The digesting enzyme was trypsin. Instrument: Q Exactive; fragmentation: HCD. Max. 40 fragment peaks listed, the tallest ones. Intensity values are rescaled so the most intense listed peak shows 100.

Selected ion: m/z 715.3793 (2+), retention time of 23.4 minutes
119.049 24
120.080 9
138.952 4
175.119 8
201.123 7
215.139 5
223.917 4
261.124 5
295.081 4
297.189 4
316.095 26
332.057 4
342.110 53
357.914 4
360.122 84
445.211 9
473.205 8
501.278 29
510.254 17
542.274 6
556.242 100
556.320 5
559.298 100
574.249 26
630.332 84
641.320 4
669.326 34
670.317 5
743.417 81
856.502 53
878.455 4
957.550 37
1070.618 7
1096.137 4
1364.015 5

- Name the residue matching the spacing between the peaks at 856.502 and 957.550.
  The separation is 101.048, consistent with threonine (T) at residue mass 101.048.

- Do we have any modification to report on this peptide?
  Yes, the peptide has cyclisation to pyroglutamate on the N-terminus and oxidation on M3.

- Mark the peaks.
  559.30 is y4 | 556.24 is b5-H2O | 630.33 is y5 | 360.12 is b3 | 743.42 is y6 | 856.50 is y7 | 342.11 is b3-H2O | 957.55 is y8 | 669.33 is b6-H2O | 574.25 is b5 | 510.25 is b5-CH4SO | 445.21 is a4 | 175.12 is y1 | 473.21 is b4 | 542.27 is y4-NH3 | 215.14 is int. LT | 261.12 is int. M(+15.99)L

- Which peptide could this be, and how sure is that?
  (-17.03)-QTM(+15.99)LTLLAPWTR
Est. probability: 0.99

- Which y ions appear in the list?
  y1, y4, y5, y6, y7 and y8.

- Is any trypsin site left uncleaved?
  It has none.

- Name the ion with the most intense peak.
  The peak at m/z 559.298 is y4: the last 4 residues (PWTR), charge 1+.

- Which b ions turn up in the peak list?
  b3, b4 and b5.